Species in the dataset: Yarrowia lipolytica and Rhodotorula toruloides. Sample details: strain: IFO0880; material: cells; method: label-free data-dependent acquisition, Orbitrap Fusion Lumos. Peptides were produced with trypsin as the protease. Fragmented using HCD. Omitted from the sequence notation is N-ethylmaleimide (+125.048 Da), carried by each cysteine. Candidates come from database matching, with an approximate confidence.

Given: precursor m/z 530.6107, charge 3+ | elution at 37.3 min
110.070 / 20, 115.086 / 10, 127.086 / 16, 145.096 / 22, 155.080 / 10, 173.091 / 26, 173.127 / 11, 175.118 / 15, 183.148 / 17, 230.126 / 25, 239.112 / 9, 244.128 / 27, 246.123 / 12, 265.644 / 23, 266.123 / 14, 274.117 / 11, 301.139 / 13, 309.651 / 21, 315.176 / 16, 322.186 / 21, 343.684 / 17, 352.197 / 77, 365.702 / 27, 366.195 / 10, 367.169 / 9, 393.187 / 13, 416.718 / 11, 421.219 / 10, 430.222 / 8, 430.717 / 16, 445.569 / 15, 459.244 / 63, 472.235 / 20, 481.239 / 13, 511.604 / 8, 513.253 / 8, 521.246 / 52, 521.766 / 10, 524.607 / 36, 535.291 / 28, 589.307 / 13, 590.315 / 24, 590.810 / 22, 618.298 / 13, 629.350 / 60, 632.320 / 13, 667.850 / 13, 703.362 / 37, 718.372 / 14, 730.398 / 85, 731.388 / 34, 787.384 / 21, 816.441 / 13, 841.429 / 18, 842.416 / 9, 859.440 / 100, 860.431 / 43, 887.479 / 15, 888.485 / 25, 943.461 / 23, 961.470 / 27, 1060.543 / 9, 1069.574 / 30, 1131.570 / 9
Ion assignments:
y1: 175.118
y2: 322.186
y3: 459.244
y3^2: 230.126
y4^2: 265.644
y5: 629.350
y5^2: 315.176
y6: 730.398
y6^2: 365.702
y7: 859.440
y7^2: 430.222
y9: 1069.574
y9^2: 535.291
y11^2: 667.850
y11^3: 445.569
y12^2: 718.372
y13^3: 511.604
b2: 155.080
b4: 393.187
b5: 521.246
b6: 618.298
b6^2: 309.651
b7: 731.388
b7^2: 366.195
b8: 860.431
b8^2: 430.717
b9: 961.470
b9^2: 481.239
b10: 1060.543
b11: 1131.570
y4-NH3: 513.253
y7-H2O: 841.429
y7-H2O^2: 421.219
y10-H2O^2: 590.315
y10-NH3^2: 590.810
b6-NH3^2: 301.139
b8-H2O: 842.416
b9-H2O: 943.461
b9-H2O^2: 472.235
b10-H2O^2: 521.766
a2: 127.086
precursor-H2O^3: 524.607
TH internal: 239.112
HQ internal: 266.123
THQ internal: 367.169
Imm-H: 110.070
Sequence: GPTHQPIETVAHFR
Probability: 0.99
Modifications: none; Elemental formula: C71H108N22O20; Monoisotopic mass: 1588.8110 Da; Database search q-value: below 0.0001; Specificity: one end was not made by the enzyme; Residues whose order the peaks leave open: none